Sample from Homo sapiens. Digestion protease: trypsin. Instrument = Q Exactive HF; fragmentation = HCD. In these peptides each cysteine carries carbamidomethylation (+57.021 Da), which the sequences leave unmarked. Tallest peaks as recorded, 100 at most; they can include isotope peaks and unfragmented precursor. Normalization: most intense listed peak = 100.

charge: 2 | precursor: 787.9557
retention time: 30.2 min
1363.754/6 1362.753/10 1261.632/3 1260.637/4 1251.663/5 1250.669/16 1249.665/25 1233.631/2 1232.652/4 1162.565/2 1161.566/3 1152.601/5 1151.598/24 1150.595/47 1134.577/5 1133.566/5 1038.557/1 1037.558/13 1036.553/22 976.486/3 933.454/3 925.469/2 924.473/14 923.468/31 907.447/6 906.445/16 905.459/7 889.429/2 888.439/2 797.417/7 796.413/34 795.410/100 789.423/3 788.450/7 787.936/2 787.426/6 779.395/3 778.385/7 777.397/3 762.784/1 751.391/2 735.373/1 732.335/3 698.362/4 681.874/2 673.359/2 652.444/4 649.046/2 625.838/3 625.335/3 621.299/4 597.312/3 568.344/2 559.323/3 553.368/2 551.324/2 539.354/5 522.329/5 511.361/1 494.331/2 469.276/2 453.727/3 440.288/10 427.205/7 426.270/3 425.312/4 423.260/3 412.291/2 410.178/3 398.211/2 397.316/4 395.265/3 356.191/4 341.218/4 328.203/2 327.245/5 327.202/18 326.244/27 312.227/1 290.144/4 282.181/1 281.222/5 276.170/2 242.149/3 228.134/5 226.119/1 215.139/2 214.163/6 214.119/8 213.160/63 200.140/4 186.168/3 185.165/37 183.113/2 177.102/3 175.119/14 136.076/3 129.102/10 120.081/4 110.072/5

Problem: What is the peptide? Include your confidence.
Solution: LVIVNLQPTK[Acetyl]HDR
Conf.: 0.90

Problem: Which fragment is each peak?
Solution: 110.072 (immonium H); 175.119 (y1+); 185.165 (a2+); 186.168 (a2+ isotope); 200.140 (internal NL-CO); 213.160 (b2+); 214.119 (internal VN); 214.163 (b2+ isotope); 226.119 (internal QP); 228.134 (internal NL); 242.149 (internal LQ); 290.144 (y2+); 312.227 (internal VIV); 326.244 (b3+); 327.202 (internal IVN); 327.245 (b3+ isotope); 328.203 (internal IVN isotope); 356.191 (internal NLQ); 397.316 (a4+); 398.211 (y6++); 410.178 (y3-NH3+); 425.312 (b4+); 426.270 (internal VIVN); 427.205 (y3+); 440.288 (internal IVNL); 453.727 (y7-NH3++); 511.361 (a5+); 522.329 (b5-NH3+); 539.354 (b5+); 597.312 (y4+); 621.299 (internal PTK[Acetyl]HD); 625.335 (y10++); 625.838 (y10++ isotope); 652.444 (b6+); 673.359 (y11-NH3++); 681.874 (y11++); 698.362 (y5+); 777.397 (y6-H2O+); 778.385 (y6-NH3+); 779.395 (y6-NH3+ isotope); 795.410 (y6+); 796.413 (y6+ isotope); 797.417 (y6+ 2nd isotope); 905.459 (y7-H2O+); 906.445 (y7-NH3+); 907.447 (y7-NH3+ isotope); 923.468 (y7+); 924.473 (y7+ isotope); 925.469 (y7+ 2nd isotope); 1036.553 (y8+); 1037.558 (y8+ isotope); 1038.557 (y8+ 2nd isotope); 1133.566 (y9-NH3+); 1134.577 (y9-NH3+ isotope); 1150.595 (y9+); 1151.598 (y9+ isotope); 1152.601 (y9+ 2nd isotope); 1249.665 (y10+); 1250.669 (y10+ isotope); 1251.663 (y10+ 2nd isotope); 1362.753 (y11+); 1363.754 (y11+ isotope)

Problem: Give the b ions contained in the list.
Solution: b2, b3, b4, b5 and b6.

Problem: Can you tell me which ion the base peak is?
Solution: The peak at m/z 795.410 is assigned to y6+, which represents the last 6 residues (PTKHDR), charge 1+.

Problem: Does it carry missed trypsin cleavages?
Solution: No site was missed.

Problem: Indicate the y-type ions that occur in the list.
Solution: y1, y2, y3, y4, y5, y6, y7, y8, y9, y10 and y11.